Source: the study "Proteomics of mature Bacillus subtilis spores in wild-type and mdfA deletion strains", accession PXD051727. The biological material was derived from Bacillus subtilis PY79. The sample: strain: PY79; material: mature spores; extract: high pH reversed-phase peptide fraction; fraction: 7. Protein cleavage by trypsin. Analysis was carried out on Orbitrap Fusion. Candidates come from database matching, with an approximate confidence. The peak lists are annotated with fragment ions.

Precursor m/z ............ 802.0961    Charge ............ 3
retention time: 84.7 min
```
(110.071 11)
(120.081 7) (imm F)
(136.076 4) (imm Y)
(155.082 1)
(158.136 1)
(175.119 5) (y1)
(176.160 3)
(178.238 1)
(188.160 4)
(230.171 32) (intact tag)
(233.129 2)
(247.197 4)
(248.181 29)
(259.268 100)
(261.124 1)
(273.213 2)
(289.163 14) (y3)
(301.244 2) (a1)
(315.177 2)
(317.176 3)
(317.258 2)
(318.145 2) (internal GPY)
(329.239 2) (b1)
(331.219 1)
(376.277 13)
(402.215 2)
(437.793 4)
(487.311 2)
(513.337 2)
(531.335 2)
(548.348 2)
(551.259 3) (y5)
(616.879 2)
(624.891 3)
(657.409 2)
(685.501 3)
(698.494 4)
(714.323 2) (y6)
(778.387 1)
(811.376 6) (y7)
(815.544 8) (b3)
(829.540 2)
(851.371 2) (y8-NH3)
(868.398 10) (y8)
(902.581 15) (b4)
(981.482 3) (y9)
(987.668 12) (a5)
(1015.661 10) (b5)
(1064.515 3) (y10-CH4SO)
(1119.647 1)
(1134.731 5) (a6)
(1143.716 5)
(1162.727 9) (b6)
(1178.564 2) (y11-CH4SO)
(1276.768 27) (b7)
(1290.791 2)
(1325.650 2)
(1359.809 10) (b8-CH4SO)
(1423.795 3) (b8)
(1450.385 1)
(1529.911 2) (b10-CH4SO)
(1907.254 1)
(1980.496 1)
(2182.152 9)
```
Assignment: [+229.1629]-VK[+229.1629]ESIFNM[+15.9949]IGPYFDGGR, 99%
Formula: C104[13C]8H172N24[15N]2O30S
Error: +0.1 ppm
Share of listed intensity explained: 46%
Cleavages seen: 13 of 16
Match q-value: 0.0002
From protein: Putative rRNA methyltransferase YlbH (ylbH, O34331)
Protein positions: 28-44
Organism: Bacillus subtilis
Measured neutral mass: 2403.266 Da
Residues the ladder does not order: K2-E3, F13-D14